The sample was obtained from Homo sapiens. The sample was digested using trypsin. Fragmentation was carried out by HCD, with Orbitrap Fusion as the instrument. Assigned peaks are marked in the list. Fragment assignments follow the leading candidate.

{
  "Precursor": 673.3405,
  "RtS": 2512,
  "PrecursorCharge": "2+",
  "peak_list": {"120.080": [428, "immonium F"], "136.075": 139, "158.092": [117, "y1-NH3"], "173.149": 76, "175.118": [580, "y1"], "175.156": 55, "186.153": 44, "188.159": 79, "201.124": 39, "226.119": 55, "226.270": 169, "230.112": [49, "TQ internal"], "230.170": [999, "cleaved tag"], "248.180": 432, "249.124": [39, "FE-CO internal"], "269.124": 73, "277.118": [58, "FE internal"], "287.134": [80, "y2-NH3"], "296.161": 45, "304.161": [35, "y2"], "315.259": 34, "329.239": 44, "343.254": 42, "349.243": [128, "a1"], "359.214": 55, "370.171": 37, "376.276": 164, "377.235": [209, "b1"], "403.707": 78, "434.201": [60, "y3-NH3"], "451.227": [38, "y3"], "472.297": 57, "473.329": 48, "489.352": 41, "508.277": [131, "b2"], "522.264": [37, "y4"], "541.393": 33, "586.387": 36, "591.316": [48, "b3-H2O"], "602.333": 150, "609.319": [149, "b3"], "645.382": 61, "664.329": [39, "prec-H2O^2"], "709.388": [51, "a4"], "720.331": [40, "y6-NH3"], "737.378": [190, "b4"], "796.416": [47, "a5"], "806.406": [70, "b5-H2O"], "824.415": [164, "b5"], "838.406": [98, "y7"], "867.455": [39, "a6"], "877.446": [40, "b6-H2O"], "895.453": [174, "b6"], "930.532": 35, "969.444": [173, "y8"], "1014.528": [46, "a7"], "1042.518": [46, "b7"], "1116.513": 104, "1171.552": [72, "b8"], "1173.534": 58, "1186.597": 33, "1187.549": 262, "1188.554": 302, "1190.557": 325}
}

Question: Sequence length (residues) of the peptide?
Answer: A total of 9 residues.

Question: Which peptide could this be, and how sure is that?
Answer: (+229.16)-FMTQSAFER
Confidence in the match: 99%

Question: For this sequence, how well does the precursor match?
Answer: Error in ppm: -2.6 (calculated m/z 673.3422).

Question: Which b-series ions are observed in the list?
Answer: b1, b2, b3, b4, b5, b6, b7 and b8.